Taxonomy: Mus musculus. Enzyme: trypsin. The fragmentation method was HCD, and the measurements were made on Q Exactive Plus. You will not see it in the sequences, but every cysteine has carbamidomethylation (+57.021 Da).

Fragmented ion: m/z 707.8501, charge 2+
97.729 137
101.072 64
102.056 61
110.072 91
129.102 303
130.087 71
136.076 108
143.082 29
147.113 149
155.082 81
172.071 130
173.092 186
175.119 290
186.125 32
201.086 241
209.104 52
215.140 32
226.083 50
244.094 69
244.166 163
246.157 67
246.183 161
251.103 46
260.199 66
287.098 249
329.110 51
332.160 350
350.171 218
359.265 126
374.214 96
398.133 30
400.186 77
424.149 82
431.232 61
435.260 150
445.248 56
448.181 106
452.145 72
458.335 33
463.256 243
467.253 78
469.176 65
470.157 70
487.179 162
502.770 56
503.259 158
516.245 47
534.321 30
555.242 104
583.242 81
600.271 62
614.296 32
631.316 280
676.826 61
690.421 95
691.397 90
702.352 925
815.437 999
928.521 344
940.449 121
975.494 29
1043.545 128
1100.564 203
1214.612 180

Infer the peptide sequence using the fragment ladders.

The neutral mass is 1413.686 Da for the 2+ precursor at m/z 707.8501.

y ions, from the C-terminus, starting at water plus a proton (19.018):
y1 175.119: +156.101 = R
y2 246.157: +71.038 = A
y3 374.214: +128.057 = Q
y4 503.259: +129.045 = E
y5 631.316: +128.057 = Q
y6 702.352: +71.036 = A
y7 815.437: +113.085 = L/I
y8 928.521: +113.084 = L/I
y9 1043.545: +115.024 = D
y10 1100.564: +57.019 = G
y11 1214.612: +114.048 = N
Spacing between the final y ion and MH+: 200.08 = perhaps A + E (order unknown)

We read the b series from the N-terminus, starting from a proton (1.007):
b2 201.086: +200.079 = perhaps A + E (order unknown)
b 487.179: +286.093 = an unread stretch

These singly charged ions give only part of the sequence: [200.079 Da]NGDLLAQEQAR. L is written for L/I.

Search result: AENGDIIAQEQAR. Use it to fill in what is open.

200.079 Da is AE, whose residues add up to 200.080.
Whole peptide: calculated 1413.685 Da, measured 1413.686.

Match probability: 99%
Identified fragments:
immonium Q: 101.072
immonium E: 102.056
internal NG: 172.071
a2: 173.092
y1: 175.119
b2: 201.086
internal EN-H2O: 226.083
internal EN: 244.094
y2: 246.157
internal NGD: 287.098
y3: 374.214
internal NGDI: 400.186
b5-NH3: 470.157
b5: 487.179
y4: 503.259
b6-NH3: 583.242
y5-NH3: 614.296
y5: 631.316
y6: 702.352
y7: 815.437
y8: 928.521
y9: 1043.545
y10: 1100.564
y11: 1214.612